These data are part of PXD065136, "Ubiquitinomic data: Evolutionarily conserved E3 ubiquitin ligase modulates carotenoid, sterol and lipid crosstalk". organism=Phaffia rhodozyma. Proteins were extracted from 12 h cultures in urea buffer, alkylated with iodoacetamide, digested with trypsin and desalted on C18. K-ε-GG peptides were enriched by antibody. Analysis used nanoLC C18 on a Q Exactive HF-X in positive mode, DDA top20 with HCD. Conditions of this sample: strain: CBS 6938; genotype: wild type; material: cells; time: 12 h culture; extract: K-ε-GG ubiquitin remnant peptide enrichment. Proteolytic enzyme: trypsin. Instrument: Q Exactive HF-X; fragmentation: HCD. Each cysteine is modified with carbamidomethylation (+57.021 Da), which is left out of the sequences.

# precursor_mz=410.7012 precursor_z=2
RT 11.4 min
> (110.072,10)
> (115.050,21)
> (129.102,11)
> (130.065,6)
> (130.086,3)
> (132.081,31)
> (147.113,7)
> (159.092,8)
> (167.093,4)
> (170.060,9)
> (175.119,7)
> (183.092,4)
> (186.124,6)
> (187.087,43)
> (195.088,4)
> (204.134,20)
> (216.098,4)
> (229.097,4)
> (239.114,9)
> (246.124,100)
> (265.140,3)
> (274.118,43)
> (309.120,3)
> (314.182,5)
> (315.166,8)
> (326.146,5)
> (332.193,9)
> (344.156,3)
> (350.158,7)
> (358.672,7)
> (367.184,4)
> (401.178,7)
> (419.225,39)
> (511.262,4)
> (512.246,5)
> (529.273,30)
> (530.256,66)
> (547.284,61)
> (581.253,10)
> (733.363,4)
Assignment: SWQSQGK (confidence 0.99)
PTMs: none; Intensity explained: 71%; Bond coverage: 6 of 6; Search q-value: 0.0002; Source protein: Delta-aminolevulinic acid dehydratase (A0A0F7SJ64); Protein's organism: Phaffia rhodozyma; Measured neutral mass: 819.388 Da; Order taken from the database: none
What each peak is: 246.124 [a2], 530.256 [y5-17], 547.284 [y5], 274.118 [b2], 419.225 [y4], 529.273 [y5-18], 204.134 [y2], 129.102 [y1-18], 332.193 [y3], 315.166 [y3-17], 159.092 [Imm-W], 358.672 [y6-17^2], 147.113 [y1], 401.178 [int. QSQG], 186.124 [y2-18], 314.182 [y3-18], 326.146 [int. QSQ-18], 733.363 [y6], 216.098 [int. QS], 367.184 [y6^2], 130.086 [y1-17], 344.156 [int. QSQ], 265.140 [y5-18^2]